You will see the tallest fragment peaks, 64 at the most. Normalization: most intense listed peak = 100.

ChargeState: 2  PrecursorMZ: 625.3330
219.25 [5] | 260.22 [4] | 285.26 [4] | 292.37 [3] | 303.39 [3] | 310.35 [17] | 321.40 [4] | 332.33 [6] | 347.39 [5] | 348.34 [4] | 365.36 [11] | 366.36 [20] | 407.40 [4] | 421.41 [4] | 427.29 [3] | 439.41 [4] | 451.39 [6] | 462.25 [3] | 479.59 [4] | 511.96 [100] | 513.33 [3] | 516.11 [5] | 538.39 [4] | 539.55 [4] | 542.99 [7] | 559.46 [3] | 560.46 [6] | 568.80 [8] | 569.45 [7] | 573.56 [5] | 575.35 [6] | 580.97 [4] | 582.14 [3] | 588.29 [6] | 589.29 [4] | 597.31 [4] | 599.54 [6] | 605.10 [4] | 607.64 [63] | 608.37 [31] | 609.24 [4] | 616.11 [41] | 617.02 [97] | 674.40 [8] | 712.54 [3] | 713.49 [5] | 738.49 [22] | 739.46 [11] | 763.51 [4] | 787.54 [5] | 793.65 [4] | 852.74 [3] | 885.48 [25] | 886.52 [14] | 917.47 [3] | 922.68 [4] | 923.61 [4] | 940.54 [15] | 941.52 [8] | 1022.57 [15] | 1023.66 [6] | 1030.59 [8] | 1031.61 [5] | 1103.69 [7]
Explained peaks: 310.35 y2, 365.36 b3, 439.41 y3, 511.96 y8^2, 538.39 y4, 608.37 b5-NH3 or y5-NH3, 616.11 precursor-H2O^2, 712.54 b6, 738.49 y6, 739.46 y6 iso1, 885.48 y7, 886.52 y7 iso1, 922.68 b8-H2O, 923.61 b8-NH3, 940.54 b8, 941.52 b8 iso1, 1022.57 y8, 1023.66 y8 iso1, 1103.69 b9
Ranking:
1) LNHFLSVEYK (prob. 99%)
Modified residues: none
Elemental formula: C59H88N14O16
Theoretical neutral mass: 1248.6503 Da
Error: +0.9 ppm
Backbone bonds with an ion: 7 of 9
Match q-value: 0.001
Observed mass: 1248.651 Da
Order not shown by the fragments: L1-N2, L5-S6

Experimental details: Species listed for the study: Bathymodiolus thermophilus and Bathymodiolus azoricus. The sample: material: gill tissue. Digested with trypsin. Fragment tolerance: 0.5 m/z.